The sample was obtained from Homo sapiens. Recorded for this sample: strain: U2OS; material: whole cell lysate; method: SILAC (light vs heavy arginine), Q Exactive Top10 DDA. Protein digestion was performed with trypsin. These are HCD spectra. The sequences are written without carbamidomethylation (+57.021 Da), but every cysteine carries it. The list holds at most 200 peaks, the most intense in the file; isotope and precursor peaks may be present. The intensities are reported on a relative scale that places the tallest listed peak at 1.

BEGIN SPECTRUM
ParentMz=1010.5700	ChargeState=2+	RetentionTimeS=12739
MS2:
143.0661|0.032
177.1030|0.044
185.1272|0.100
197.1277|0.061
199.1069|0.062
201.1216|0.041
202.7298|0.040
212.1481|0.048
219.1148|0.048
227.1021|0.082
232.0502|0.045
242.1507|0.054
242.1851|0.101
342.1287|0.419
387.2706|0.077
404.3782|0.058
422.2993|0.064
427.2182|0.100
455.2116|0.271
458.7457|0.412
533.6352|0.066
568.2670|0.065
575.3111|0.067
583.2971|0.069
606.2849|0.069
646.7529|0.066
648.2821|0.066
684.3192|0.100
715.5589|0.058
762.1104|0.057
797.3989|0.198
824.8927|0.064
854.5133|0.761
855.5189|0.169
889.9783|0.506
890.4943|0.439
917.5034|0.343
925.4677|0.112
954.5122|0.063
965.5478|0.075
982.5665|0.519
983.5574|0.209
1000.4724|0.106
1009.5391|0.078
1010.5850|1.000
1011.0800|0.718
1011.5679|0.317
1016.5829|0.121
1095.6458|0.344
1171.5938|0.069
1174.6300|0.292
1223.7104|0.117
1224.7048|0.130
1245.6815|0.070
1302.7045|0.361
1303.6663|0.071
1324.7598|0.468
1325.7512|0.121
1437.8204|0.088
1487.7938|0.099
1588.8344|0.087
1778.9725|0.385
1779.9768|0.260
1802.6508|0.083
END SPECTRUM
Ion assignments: 199.1069 int(PE-CO), 227.1021 int(PE), 242.1507 int(QI), 242.1851 b2, 342.1287 int(PED), 387.2706 y3, 455.2116 int(PEDI), 575.3111 b10-NH3^2+, 583.2971 b5, 684.3192 int(PEDITQ), 854.5133 y7, 855.5189 y7 isotope, 889.9783 y15^2+, 965.5478 y8-NH3, 982.5665 y8, 1095.6458 y9, 1223.7104 y10, 1224.7048 y10 isotope, 1245.6815 b11-H2O, 1324.7598 y11, 1437.8204 y12, 1778.9725 y15, 1779.9768 y15 isotope
Matches: {"LKPEDITQIQPQ[Deamidated]QLVLR": "55%", "LKPEDITQIQPQQ[Deamidated]LVLR": "35%"}
Protein match: Integrin beta-1 (ITGB1, P05556)
Location: 106-122